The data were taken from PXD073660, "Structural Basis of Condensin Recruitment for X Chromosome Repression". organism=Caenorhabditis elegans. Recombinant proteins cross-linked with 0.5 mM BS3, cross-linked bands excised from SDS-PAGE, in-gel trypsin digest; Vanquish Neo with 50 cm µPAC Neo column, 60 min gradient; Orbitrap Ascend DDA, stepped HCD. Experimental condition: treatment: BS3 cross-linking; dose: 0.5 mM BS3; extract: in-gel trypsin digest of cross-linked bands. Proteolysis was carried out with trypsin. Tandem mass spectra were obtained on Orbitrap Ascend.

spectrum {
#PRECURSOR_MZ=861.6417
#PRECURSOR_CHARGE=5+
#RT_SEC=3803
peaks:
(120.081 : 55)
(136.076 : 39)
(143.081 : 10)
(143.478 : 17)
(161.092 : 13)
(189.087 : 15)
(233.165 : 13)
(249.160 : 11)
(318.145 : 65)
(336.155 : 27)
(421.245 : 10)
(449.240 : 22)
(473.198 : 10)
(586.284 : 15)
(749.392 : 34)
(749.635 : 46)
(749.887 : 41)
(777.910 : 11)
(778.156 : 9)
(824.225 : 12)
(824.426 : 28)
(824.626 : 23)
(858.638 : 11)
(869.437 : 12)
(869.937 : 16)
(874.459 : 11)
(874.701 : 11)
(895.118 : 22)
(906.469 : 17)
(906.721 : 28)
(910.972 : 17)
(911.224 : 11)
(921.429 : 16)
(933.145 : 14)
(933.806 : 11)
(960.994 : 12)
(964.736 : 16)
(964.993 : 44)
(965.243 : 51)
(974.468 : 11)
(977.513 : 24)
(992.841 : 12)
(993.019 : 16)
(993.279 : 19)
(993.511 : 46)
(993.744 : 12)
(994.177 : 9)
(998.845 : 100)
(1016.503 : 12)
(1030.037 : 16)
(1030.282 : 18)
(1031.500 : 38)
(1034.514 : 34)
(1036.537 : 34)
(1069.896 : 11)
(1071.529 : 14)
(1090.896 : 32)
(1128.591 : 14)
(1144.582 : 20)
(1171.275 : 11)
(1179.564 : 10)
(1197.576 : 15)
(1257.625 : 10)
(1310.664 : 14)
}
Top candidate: STFLSEQQLYLPTLGIENKPHVAFEM(ox)GLLGNSGM(ox)FFKK
Match confidence: probable, 90%
Chemical formula: C197H303N47O57S2
Explained intensity: 47%
Protein: Condensin complex subunit dpy-26 (dpy-26, G5EGE9)
Protein positions: 819-856
Neutral mass: 4303.172 Da
Order taken from the database: S1-T2, S5-Q7, P12-L14, G15-K19, P20-G27, N31-K38
Fragment assignments: 974.468 is y8, 1031.500 is y9 +G, 1144.582 is y10 +L, 1071.529 is y19++, 895.118 is y24+++, 998.845 is y27+++ +PTL, 1036.537 is y28+++ +L, 1090.896 is y29+++ +Y, 1128.591 is y30+++ +L, 1171.275 is y31+++ +Q, 189.087 is b2 +ST, 336.155 is b3 +F, 449.240 is b4 +L, 921.429 is b8, 1034.514 is b9 +L, 1197.576 is b10 +Y, 1310.664 is b11 +L, 1016.503 is b27+++, 318.145 is b3-H2O, 1179.564 is b10-H2O, 161.092 is a2, 421.245 is a4, 473.198 is internal-SEQQ, 120.081 is F immonium, 136.076 is Y immonium